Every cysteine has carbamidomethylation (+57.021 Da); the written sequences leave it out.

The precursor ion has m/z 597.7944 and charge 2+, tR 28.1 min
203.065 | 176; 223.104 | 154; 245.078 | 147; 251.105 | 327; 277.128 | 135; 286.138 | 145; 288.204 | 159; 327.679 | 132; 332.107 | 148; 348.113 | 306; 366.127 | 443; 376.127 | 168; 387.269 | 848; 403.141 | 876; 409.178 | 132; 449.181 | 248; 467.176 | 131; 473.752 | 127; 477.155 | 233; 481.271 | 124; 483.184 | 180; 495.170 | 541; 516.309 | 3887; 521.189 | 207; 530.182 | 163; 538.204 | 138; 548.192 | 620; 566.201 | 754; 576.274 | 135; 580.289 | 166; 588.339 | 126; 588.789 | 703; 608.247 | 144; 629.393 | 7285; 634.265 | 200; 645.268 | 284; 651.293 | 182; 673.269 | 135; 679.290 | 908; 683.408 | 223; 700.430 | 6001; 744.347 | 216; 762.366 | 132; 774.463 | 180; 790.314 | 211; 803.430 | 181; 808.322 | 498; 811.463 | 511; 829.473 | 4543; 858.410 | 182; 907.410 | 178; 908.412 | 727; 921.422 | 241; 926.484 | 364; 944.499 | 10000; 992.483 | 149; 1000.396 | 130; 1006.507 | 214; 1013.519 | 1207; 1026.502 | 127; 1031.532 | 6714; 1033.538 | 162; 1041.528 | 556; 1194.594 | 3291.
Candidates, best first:
1. YSDEALEVLR (99%)
Modifications: none; Elemental formula: C52H83N13O19; Calculated monoisotopic mass: 1193.5928 Da; Share of listed intensity explained: 89%; Bond coverage: 8 of 9; Source protein: MGS-like domain-containing protein (PDIGIT_LOCUS3977, A0A9W4U7X1)
Marked peaks: 203.065 is internal SD, 223.104 is a2, 251.105 is b2, 288.204 is y2, 332.107 is internal SDE, 348.113 is b3-H2O, 366.127 is b3, 387.269 is y3, 403.141 is internal SDEA, 467.176 is a4, 477.155 is b4-H2O, 495.170 is b4, 516.309 is y4, 548.192 is b5-H2O, 566.201 is b5, 588.789 is p-H2O++, 629.393 is y5, 651.293 is a6, 679.290 is b6, 683.408 is y6-NH3, 700.430 is y6, 790.314 is b7-H2O, 808.322 is b7, 811.463 is y7-H2O, 829.473 is y7, 926.484 is y8-H2O, 944.499 is y8, 1013.519 is y9-H2O, 1031.532 is y9, 1194.594 is p

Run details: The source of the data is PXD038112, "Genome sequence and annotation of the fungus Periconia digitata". The biological material was derived from Periconia digitata. The digesting enzyme was trypsin. MS instrument: timsTOF Pro.